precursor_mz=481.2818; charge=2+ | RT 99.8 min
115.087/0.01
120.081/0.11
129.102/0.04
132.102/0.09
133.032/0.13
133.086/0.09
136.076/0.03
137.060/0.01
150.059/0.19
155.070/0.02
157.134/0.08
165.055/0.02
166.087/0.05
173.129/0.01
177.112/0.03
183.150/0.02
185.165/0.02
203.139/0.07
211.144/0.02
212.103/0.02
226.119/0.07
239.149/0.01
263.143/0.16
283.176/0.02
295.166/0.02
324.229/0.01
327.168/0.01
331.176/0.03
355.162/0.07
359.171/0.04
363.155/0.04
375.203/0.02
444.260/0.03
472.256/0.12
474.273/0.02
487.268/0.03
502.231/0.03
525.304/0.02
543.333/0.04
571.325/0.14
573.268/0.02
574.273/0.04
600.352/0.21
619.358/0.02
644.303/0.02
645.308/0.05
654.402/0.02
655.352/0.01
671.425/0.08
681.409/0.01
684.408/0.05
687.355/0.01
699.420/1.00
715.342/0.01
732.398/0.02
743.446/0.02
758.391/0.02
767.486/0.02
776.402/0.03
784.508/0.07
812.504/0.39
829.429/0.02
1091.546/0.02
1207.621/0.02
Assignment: KPGGFLVIM [0.99]
Modified residues: none; Molecular formula: C46H76N10O10S; Calculated monoisotopic mass: 960.5467 Da; Precursor mass error: +2.5 ppm; Matched intensity: 63%; Backbone bonds with an ion: 5 of 8; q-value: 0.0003; Organism: Homo sapiens; Neutral mass: 960.549 Da
Matched peaks:
immonium F 120.081
y1+ 150.059
int PGG 212.103
y2+ 263.143
b3+ 283.176
int PGGF 359.171
int GGFL 375.203
int PGGFL 472.256
b5+ 487.268
int PGGFLV 571.325
b6+ 600.352
a7+ 671.425
b7-H2O+ 681.409
b7+ 699.420
a8+ 784.508
b8+ 812.504

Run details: Biological source: Homo sapiens. Sample conditions: material: primary tumor tissue (colon); clinical group: colorectal adenocarcinoma; extract: HLA class I peptides (W6/32 immunoprecipitation). Enzyme field: none; sample not digested. The mass spectrometer used for acquisition was Orbitrap Ascend.